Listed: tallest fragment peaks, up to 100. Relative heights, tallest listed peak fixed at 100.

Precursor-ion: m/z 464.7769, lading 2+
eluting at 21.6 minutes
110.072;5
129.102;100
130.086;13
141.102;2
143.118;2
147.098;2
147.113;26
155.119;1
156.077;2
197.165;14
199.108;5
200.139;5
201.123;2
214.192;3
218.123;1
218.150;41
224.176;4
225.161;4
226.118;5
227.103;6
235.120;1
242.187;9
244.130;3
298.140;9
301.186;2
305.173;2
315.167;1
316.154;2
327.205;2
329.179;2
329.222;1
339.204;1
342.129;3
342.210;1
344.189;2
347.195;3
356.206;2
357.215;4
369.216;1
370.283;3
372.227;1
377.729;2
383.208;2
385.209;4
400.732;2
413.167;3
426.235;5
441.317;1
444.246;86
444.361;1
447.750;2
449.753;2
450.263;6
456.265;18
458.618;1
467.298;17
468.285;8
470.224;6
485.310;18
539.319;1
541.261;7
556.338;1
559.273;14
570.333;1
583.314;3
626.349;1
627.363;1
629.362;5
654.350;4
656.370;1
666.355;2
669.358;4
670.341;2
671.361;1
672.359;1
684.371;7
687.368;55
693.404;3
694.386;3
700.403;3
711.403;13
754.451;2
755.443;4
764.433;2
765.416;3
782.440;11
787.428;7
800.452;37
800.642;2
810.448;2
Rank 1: KIKDPEAK
Est. probability: 99%
PTMs: none | Elemental formula: C41H73N11O13 | Calculated monoisotopic mass: 927.5389 Da | Error: +0.3 ppm | Backbone bonds with an ion: 7 of 7 | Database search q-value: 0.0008 | Order taken from the database: none
Interpreted peaks: 129.10 y1-H2O; 444.25 y4; 687.37 y6; 218.15 y2; 800.45 y7; 147.11 y1; 485.31 b4; 456.27 parent-NH3++; 467.30 b4-H2O; 559.27 y5; 130.09 y1-NH3; 711.40 b6; 782.44 b7; 242.19 b2; 298.14 int. PEA; 468.29 b4-NH3; 541.26 y5-H2O; 227.10 int. PE; 470.22 int. KDPE; 199.11 int. PE-CO; 426.24 y4-H2O; 200.14 y2-H2O; 357.22 int. IKD; 669.36 y6-H2O; 224.18 b2-H2O; 225.16 b2-NH3; 342.13 int. DPE; 214.19 a2; 244.13 int. KD; 347.20 y3; 765.42 b7-NH3; 413.17 int. DPEA; 370.28 b3; 400.73 y7++; 670.34 y6-NH3; 356.21 b6++; 344.19 y6++; 764.43 b7-H2O; 383.21 b7-NH3++; 754.45 a7; 329.18 y3-H2O; 201.12 y2-NH3

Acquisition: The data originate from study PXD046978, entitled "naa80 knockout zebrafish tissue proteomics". In terms of species, the sample is from Danio rerio. Sample details: material: gut; genotype: wild type. The peptides result from digestion with trypsin. MS2 spectra: HCD, acquired on Orbitrap Exploris 480.